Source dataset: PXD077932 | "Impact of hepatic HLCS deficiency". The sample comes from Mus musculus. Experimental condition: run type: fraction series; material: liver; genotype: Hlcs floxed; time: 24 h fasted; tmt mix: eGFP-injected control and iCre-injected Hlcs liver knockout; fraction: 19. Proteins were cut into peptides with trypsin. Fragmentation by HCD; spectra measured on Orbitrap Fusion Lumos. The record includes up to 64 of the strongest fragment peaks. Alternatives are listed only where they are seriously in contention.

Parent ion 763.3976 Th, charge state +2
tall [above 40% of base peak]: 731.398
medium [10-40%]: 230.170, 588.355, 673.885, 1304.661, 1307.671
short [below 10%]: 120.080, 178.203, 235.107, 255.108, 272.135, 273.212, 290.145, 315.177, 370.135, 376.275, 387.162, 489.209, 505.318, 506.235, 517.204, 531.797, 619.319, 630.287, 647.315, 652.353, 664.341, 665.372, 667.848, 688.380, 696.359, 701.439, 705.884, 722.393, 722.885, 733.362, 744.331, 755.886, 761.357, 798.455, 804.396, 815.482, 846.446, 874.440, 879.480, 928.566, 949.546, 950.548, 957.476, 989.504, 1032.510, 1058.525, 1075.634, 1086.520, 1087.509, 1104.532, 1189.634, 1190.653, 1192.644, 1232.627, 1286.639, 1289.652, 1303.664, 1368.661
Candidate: DRDFLNLM[+15.9949]EK[+229.1629] (prob. 90%)
Modified residues: oxidation on M8 and a TMT 6/10/11-plex tag on K10
Elemental formula: C63[13C]4H109N16[15N]O21S
Calculated mass: 1524.7809 Da
Bonds covered: 8 of 9
Neutral mass: 1524.781 Da
Identified fragments: 120.080 (imm. F) | 230.170 (whole tag) | 255.108 (b2-NH3) | 272.135 (b2) | 370.135 (b3-NH3) | 376.275 (y1) | 387.162 (b3) | 505.318 (y2) | 517.204 (b4-NH3) | 588.355 (y3-CH4SO) | 619.319 (y8-NH3^2+) | 630.287 (b5-NH3) | 647.315 (b5) | 652.353 (y3) | 673.885 (y9-CH4SO^2+) | 701.439 (y4-CH4SO) | 705.884 (y9^2+) | 731.398 (precursor-CH4SO^2+) | 733.362 (a6) | 744.331 (b6-NH3) | 761.357 (b6) | 815.482 (y5-CH4SO) | 846.446 (a7) | 874.440 (b7) | 879.480 (y5) | 928.566 (y6-CH4SO) | 957.476 (b8-CH4SO) | 1075.634 (y7-CH4SO) | 1086.520 (b9-CH4SO) | 1190.653 (y8-CH4SO)